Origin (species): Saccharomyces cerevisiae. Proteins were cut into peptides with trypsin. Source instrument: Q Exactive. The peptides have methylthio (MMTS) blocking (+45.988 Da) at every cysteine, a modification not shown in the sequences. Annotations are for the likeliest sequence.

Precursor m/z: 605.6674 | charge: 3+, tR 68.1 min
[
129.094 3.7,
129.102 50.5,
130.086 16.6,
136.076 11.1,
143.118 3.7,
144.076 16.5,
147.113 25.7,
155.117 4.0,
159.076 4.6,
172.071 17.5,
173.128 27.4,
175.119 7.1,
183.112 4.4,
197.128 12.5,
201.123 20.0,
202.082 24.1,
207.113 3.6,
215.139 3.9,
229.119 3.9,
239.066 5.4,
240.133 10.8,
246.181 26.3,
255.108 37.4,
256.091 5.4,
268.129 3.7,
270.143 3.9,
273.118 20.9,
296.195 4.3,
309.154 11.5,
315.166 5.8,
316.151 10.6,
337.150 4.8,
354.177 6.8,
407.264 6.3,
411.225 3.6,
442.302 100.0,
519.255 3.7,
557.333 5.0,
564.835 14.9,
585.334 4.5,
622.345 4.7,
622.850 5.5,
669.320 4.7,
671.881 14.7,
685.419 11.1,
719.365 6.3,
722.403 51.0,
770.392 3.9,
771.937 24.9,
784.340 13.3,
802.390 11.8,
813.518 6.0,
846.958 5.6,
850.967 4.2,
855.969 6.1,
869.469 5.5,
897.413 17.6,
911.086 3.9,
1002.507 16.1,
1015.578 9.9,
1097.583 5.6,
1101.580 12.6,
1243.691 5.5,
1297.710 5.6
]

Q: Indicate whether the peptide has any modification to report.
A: No modifications to list.

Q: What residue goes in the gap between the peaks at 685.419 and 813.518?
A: Between the peaks lies a gap of 128.099, matching lysine (K), for which the residue mass is 128.095.

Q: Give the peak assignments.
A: y1 147.113, y2 246.181, y3²⁺ 173.128, y4 442.302, y5 557.333, y6 685.419, y7 813.518, y7²⁺ 407.264, y9 1015.578, y10²⁺ 564.835, y11 1243.691, y11²⁺ 622.345, y12²⁺ 671.881, y13²⁺ 722.403, y14²⁺ 771.937, y16²⁺ 850.967, b2 172.071, b3 273.118, y1-H2O 129.102, y1-NH3 130.086, b3-H2O 255.108, b3-NH3 256.091, b4-H2O 354.177, b7-H2O 669.320, a2 144.076, int(GT) 159.076, int(TV-H2O) 183.112, int(PV) 197.128, int(TV) 201.123, int(DL) 229.119, int(PVV) 296.195, int(TVD) 316.151, int(DPVV) 411.225, y11²⁺+i 622.850

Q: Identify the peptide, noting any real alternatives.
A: NGTVTVDLSDKKDPVVK
Chance of being right: 0.99